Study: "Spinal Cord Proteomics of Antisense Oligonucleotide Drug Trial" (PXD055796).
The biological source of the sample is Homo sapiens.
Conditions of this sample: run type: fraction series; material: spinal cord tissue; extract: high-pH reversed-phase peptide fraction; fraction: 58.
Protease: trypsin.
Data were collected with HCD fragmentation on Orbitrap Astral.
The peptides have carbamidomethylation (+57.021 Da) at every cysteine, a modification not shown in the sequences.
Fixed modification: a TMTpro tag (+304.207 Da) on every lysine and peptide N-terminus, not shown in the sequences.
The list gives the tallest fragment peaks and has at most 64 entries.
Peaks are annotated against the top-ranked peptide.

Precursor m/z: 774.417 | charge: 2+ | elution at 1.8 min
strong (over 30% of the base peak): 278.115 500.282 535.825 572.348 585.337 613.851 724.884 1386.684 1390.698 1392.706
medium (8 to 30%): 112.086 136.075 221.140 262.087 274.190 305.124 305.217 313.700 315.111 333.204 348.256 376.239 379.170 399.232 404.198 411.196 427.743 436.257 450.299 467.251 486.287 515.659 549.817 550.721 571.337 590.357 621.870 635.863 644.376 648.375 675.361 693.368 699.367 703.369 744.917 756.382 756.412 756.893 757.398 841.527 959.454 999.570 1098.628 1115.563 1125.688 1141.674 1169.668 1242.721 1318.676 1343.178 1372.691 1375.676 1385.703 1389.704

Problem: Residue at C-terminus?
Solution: Valine, i.e. V.

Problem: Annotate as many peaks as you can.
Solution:
y2 +CV: 278.115
y3 +T: 379.170
y9: 959.454
y10 +R: 1115.563
b5²⁺: 436.257
b6 +Q: 999.570
b6²⁺: 500.282
b7 +V: 1098.628
b7²⁺: 549.817
b8 +A: 1169.668
b8²⁺: 585.337
b9²⁺ +T: 635.863
b2-NH3: 572.348
b5-NH3²⁺: 427.743
a8: 1141.674
int. PGQQ: 411.196
immonium R-NH3: 112.086

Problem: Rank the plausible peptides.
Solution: QRPGQQVATCV (secure)

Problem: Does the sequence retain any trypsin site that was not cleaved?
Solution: No site was missed.

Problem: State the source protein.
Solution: Cold shock domain-containing protein E1 (CSDE1, O75534), residues 497 to 507.

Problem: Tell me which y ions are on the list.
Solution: y2, y3, y9 and y10.